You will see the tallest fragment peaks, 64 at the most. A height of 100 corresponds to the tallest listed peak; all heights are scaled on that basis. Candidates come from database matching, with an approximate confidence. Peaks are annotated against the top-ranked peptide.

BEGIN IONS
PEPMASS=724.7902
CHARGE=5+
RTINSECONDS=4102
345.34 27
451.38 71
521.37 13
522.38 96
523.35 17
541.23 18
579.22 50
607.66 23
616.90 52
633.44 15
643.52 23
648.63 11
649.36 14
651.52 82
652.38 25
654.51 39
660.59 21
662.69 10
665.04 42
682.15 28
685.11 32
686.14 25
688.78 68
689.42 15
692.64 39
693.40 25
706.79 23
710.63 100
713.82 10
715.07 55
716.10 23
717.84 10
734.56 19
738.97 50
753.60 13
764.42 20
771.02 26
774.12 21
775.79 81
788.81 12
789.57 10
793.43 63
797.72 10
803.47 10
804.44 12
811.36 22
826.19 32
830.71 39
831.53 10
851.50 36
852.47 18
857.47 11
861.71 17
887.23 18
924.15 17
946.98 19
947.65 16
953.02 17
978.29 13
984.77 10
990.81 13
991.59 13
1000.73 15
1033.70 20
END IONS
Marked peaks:
451.38  y1 +K(tmtpro)
522.38  y2 +A
651.52  y3 +E
764.42  y4 +I
851.50  y5 +S
830.71  y12++
887.23  y13++ +L
1000.73  y15++ +NL
689.42  b3 +(tmtpro)-RLD
345.34  b3++
649.36  b8++
685.11  b9++ +A
753.60  b10++ +H
616.90  b13+++ +DNL
654.51  b14+++ +L
633.44  y3-H2O
947.65  y6-NH3
1033.70  y7-H2O or b24+++
523.35  y2 isotope
652.38  y3 isotope
Assignment: (tmtpro)-RLDYESQTAHDNLLTEQIHSLSIEAK(tmtpro) (0.99)
Elemental formula: C145[13C]14H257N39[15N]4O52 | Monoisotopic mass: 3618.9139 Da | Error: +0.2 ppm | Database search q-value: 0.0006 | Source protein: Golgin subfamily B member 1 (GOLGB1, Q14789) | Organism: Homo sapiens | Neutral mass: 3618.915 Da | Stretches of unproven order: R1-D3, Y4-T8, N12-L13, T15-L21

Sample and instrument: The sample originates from Homo sapiens. Streptavidin pull-down of biotinylated proteins, on-bead LysC/trypsin digestion, TMTpro 16-plex labelling, high-pH reversed-phase fractionation into 5 fractions; nanoLC C18 on Orbitrap Fusion Lumos, SPS-MS3 reporter quantitation. The sample: strain: neuroblastoma cell line expressing inducible ALK-BirA*; material: cells; extract: streptavidin pull-down of biotinylated proteins. Digestion was done with trypsin. Instrument = Orbitrap Fusion Lumos; fragmentation = CID. The fragment scans are low resolution (about ±0.5 m/z).